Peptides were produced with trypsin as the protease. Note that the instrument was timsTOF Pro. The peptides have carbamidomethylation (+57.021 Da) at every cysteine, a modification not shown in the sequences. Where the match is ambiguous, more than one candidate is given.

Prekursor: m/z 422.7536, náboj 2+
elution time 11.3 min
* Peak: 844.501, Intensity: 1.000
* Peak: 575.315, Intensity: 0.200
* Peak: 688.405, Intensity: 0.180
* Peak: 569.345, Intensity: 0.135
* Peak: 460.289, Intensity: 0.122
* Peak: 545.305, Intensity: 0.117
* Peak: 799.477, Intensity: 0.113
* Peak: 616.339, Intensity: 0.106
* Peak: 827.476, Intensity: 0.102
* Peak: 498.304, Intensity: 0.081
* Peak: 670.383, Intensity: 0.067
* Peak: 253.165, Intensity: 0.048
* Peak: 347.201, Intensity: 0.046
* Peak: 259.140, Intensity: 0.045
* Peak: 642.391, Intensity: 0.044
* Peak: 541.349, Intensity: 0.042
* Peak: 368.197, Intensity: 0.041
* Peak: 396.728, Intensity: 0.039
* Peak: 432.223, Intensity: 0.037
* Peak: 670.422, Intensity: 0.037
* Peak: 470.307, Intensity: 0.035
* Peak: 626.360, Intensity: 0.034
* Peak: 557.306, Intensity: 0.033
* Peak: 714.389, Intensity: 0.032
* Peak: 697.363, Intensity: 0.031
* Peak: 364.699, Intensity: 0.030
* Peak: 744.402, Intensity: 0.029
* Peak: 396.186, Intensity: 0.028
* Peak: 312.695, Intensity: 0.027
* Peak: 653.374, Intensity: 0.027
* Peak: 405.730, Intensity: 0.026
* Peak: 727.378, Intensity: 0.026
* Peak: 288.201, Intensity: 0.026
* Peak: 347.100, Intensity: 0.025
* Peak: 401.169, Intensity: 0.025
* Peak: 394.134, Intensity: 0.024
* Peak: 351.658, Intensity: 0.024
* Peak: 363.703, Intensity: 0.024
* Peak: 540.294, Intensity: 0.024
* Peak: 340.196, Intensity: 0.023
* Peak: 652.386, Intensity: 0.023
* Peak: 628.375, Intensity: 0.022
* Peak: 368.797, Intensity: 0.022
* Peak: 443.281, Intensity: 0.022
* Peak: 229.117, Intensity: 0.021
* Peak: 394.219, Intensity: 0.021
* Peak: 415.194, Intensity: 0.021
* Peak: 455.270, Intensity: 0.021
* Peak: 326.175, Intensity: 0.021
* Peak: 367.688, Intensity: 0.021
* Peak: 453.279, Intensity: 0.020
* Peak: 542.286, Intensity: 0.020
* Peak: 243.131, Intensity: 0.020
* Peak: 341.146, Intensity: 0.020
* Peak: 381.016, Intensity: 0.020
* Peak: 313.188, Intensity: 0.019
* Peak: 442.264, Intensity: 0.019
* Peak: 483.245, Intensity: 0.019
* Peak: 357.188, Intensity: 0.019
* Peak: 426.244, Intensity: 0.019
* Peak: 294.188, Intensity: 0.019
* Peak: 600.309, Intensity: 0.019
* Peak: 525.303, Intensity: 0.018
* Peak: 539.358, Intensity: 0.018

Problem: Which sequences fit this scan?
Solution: LRDLATR
Assignment confidence: secure

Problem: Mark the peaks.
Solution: y3 347.20, y4 460.29, y5 575.32, b4 498.30, b5 569.35, b6 670.38, y2-NH3 259.14, y5-H2O 557.31, y6-NH3 714.39, b2-NH3 253.17, b3-NH3 368.20, b6-H2O 652.39, b6-NH3 653.37, a4 470.31, a5 541.35, a6 642.39, p 844.50
Likely interfering peptide: VQALEQR (2+, m/z 422.24): y3 432.22, y4 545.31, y5 616.34, y6 744.40